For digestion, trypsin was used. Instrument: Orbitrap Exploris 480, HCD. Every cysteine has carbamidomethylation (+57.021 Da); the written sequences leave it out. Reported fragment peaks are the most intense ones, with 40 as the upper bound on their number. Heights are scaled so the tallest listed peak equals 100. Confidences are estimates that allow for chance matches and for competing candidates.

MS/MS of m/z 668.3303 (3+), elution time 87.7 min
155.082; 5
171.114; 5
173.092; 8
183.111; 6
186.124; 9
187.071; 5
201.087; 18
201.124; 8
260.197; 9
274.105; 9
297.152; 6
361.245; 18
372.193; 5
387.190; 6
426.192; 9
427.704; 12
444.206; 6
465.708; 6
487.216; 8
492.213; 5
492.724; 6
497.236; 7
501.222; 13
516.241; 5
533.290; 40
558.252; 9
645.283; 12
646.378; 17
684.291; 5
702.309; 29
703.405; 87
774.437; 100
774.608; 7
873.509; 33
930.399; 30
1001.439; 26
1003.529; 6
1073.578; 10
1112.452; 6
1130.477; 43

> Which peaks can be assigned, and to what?
260.197 y2 | 361.245 y3 | 533.290 y5 | 646.378 y6 | 703.405 y7 | 774.437 y8 | 873.509 y9 | 1073.578 y11 | 186.124 b2 | 372.193 b4 | 487.216 b5 | 558.252 b6 | 645.283 b7 | 702.309 b8 | 930.399 b10 | 465.708 b10 2+ | 1001.439 b11 | 501.222 b11 2+ | 1130.477 b12 | 684.291 b8-H2O | 492.213 b11-H2O 2+ | 155.082 internal GP | 171.114 internal VA | 173.092 internal AE-CO | 187.071 internal GE | 201.087 internal AE | 274.105 internal DAS | 387.190 internal IGDT

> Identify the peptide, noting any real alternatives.
GKGEDASGPMAEVAGIGDTLK (prob. 0.99)